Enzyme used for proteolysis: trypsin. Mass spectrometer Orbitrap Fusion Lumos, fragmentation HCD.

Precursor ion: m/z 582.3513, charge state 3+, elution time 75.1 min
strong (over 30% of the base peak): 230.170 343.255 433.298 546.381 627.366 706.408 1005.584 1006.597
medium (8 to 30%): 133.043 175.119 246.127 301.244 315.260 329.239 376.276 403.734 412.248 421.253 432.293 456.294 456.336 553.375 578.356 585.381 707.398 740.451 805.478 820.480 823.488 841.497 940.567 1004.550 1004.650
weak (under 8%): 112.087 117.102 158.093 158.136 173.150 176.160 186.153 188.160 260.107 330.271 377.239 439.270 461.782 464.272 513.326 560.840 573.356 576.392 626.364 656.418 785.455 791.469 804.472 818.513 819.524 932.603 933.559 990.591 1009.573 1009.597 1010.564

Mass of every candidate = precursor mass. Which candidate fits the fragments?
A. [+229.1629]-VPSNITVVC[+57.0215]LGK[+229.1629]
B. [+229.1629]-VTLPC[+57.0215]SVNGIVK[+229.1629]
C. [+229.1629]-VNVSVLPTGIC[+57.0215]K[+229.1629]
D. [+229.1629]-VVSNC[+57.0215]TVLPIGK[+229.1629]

Answer A: [+229.1629]-VPSNITVVC[+57.0215]LGK[+229.1629]. b and y ion matches: 11 for A, 2 for B, 3 for C and 4 for D.

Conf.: secure, 99%
Marked peaks:
C(cam) immonium: 133.043
whole tag: 230.170
internal-VC[+57.0215]: 260.107
a1+: 301.244
b1+: 329.239
y1+: 376.276
y2+: 433.298
b3+: 513.326
y3+: 546.381
b4+: 627.366
y4+: 706.408
b5+: 740.451
y5+: 805.478
b6-H2O+: 823.488
b6+: 841.497
b7+: 940.567